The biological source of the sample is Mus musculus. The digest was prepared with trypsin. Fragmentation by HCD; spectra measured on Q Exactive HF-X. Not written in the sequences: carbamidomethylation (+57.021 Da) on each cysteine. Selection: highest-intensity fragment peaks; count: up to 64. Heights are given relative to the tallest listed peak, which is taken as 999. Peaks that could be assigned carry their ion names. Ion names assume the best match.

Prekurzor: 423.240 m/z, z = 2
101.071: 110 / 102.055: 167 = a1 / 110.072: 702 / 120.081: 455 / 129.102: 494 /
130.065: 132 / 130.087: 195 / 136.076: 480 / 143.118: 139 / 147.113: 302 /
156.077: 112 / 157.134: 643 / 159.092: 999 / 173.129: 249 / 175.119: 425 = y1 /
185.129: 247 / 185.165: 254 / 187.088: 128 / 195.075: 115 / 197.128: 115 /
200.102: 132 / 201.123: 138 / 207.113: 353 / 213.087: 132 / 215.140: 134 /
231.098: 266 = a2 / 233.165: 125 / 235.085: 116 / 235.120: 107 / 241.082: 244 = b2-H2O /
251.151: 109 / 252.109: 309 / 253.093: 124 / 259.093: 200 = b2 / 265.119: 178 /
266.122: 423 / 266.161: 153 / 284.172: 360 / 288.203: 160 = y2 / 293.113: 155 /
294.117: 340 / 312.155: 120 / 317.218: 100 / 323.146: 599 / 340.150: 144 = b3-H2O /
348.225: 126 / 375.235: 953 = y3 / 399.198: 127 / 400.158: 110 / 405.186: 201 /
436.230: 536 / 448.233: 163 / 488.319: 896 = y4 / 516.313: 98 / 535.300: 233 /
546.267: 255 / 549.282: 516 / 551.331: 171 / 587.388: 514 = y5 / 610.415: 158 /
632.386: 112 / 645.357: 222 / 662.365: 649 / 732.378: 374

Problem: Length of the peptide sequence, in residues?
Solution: The peptide is 7 residues long.

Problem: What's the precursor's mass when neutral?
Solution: 844.465 Da, found by subtracting 1.00728 from the m/z and multiplying the difference by 2.

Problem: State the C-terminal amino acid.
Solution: Arginine (R)

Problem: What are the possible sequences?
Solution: EEVLSLR, 99%
Looks chimeric with: NHALVWFDHK, 3+, precursor 422.88. Ions: y1 147.11, b2 252.11, y2 284.17, b3 323.15, y3 399.20, b4 436.23, b5 535.30, y4 546.27